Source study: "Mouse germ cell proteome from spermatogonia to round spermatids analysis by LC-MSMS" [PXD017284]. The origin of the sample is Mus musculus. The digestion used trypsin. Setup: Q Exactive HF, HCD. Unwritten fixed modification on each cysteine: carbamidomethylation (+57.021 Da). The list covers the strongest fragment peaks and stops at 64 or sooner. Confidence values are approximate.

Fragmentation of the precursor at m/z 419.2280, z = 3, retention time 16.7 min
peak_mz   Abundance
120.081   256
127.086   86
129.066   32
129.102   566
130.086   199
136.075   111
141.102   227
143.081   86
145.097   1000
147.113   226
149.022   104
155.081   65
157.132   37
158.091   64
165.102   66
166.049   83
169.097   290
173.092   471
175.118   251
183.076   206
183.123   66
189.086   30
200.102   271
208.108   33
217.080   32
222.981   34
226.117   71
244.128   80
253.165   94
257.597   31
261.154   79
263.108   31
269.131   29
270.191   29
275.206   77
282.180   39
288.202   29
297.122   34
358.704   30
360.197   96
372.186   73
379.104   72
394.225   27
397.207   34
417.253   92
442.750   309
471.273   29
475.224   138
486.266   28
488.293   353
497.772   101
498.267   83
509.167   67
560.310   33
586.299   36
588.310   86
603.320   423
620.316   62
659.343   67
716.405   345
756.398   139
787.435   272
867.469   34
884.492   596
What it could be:
- TAAQPALDANRK (99%)
Chemical formula: C52H90N18O18; Theoretical neutral mass: 1254.6680 Da; Precursor error: -4.7 ppm; Matched intensity: 70%; Bonds covered: 9 of 11; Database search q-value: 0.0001; Source protein: BRCA1-A complex subunit RAP80 (Uimc1, Q5U5Q9); Protein positions: 557-568; Measured neutral mass: 1254.662 Da; Stretches of unproven order: T1-A2, N10-R11
Ion assignments: 129.102 -> y1-18, 130.086 -> y1-17, 141.102 -> int PA-28, 143.081 -> int AA, 145.097 -> a2, 147.113 -> y1, 155.081 -> b2-18, 169.097 -> int PA, 173.092 -> b2, 200.102 -> int AQ, 226.117 -> b3-18, 244.128 -> b3, 282.180 -> int PAL, 358.704 -> y6(2+), 372.186 -> b4, 394.225 -> y7(2+), 397.207 -> int PALD, 417.253 -> y3, 442.750 -> y8(2+), 488.293 -> y4, 497.772 -> y9-18(2+), 498.267 -> y9-17(2+), 586.299 -> y5-17, 603.320 -> y5, 716.405 -> y6, 787.435 -> y7, 867.469 -> y8-17, 884.492 -> y8